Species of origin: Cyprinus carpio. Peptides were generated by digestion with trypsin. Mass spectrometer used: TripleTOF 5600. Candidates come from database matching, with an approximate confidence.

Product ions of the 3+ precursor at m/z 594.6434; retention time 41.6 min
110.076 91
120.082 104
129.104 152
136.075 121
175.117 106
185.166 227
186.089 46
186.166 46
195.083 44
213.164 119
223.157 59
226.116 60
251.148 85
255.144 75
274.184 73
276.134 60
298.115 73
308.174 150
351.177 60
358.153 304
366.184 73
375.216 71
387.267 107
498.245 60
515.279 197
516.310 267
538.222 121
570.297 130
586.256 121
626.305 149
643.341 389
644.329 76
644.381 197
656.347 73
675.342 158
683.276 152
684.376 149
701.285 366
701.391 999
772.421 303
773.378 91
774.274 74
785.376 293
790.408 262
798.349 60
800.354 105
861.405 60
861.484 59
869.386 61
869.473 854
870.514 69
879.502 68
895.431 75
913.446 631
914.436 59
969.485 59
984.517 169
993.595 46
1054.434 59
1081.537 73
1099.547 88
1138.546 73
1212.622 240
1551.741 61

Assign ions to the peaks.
{"175.117": "y1", "274.184": "y2", "387.267": "y3", "516.310": "y4", "644.381": "y5", "701.391": "y6", "772.421": "y7", "869.473": "y8", "984.517": "y9", "1099.547": "y10", "1212.622": "y11", "675.342": "y12 2+", "785.376": "y14 2+", "213.164": "b2", "570.297": "b5", "913.446": "b8", "1081.537": "b10", "1138.546": "b11", "684.376": "y6-NH3", "1551.741": "y14-H2O", "895.431": "b8-H2O", "185.166": "a2", "226.116": "int(PAG)", "251.148": "int(HL)", "136.075": "Imm-Y"}

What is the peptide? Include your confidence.
IVYGHLDDPAGQEIVR
Estimated confidence: very strong, 99%

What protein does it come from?
Aconitate hydratase, mitochondrial (A0A8C2F9N9), residues 71 to 86; it is shared, with other genes numbering 26.